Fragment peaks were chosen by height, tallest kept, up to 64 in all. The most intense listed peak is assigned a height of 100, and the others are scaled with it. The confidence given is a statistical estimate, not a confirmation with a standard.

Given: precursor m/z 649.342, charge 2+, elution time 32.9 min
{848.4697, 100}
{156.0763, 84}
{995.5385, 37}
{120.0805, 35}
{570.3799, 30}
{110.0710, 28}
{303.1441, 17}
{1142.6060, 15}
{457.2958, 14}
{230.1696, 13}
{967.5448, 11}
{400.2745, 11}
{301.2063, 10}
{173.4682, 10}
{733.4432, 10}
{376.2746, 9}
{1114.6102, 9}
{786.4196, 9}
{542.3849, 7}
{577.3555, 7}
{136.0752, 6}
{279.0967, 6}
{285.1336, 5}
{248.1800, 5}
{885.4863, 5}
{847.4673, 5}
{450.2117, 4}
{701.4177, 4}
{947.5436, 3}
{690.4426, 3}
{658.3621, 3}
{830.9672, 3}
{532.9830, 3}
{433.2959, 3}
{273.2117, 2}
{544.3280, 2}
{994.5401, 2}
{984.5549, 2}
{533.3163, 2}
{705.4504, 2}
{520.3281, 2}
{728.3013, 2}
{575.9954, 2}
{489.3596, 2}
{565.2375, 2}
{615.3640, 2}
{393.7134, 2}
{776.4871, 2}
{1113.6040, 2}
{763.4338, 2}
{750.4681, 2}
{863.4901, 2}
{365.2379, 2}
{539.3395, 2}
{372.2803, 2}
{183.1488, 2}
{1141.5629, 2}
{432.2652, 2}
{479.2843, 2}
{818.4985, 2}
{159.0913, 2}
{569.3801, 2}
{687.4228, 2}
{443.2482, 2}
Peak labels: 156.0763 [y1]; 303.1441 [y2]; 450.2117 [y3]; 565.2375 [y4]; 728.3013 [y5]; 301.2063 [b1]; 400.2745 [b2]; 457.2958 [b3]; 570.3799 [b4]; 733.4432 [b5]; 848.4697 [b6]; 995.5385 [b7]; 1142.6060 [b8]; 285.1336 [y2-H2O]; 273.2117 [a1]; 372.2803 [a2]; 542.3849 [a4]; 705.4504 [a5]; 967.5448 [a7]; 1114.6102 [a8]; 279.0967 [YD internal]; 110.0710 [imm. H]; 120.0805 [imm. F]; 136.0752 [imm. Y]; 230.1696 [whole tag]
ID: (+229.16)-AVGIYDFFH, near certain, 99%
Mods: a TMT 6/10/11-plex tag on the N-terminus | Calculated monoisotopic mass: 1296.6706 Da | Matched intensity: 80% | Cleavages seen: 8 of 8 | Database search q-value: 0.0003 | Protein match: Small ribosomal subunit protein uS10m (CTHT_0022500, G0S4E2) | Residues: 703-711 | Measured neutral mass: 1296.669 Da | Residues the ladder does not order: none

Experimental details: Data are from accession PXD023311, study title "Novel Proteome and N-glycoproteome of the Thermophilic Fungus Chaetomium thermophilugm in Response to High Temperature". In terms of species, the sample is from Thermochaetoides thermophila. The sample: strain: CGMCC 3.17990; material: mycelium; medium: CCM medium; time: 3 days growth; temperature: 30, 50 and 55 °C mixed in one TMT set; fraction: 6. enzyme=trypsin. Mass spectrometer Q Exactive Plus, fragmentation HCD.